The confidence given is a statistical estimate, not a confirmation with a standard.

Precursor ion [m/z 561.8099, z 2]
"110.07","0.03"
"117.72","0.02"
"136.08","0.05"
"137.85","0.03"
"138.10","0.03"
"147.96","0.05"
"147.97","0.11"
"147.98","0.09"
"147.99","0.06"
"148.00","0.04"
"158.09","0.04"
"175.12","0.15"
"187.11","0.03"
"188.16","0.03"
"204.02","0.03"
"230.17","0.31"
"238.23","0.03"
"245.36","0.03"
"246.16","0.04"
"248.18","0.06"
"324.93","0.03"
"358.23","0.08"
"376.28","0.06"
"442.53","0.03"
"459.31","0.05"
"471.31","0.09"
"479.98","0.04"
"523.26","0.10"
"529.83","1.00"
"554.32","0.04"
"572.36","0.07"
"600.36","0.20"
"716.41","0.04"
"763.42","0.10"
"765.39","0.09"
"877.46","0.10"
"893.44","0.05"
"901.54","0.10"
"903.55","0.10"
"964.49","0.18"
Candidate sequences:
1. (+229.16)-QLEYNAR, probability 99%
Molecular formula: C46[13C]4H80N13[15N]O15 | Calculated mass: 1121.6032 Da | Explained intensity: 38% | Bonds covered: 6 of 6 | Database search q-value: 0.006
Identified fragments: intact tag at 230.17, b3 at 600.36, y1 at 175.12, b4 at 763.42, y4 at 523.26, b5 at 877.46, b2 at 471.31, y6 at 765.39, b1 at 358.23, a3 at 572.36, Y immonium at 136.08, y2 at 246.16, y1-NH3 at 158.09

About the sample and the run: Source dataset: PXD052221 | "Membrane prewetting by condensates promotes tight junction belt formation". In terms of species, the sample is from Canis lupus familiaris. Digestion: trypsin. Data were collected on Orbitrap Fusion Lumos.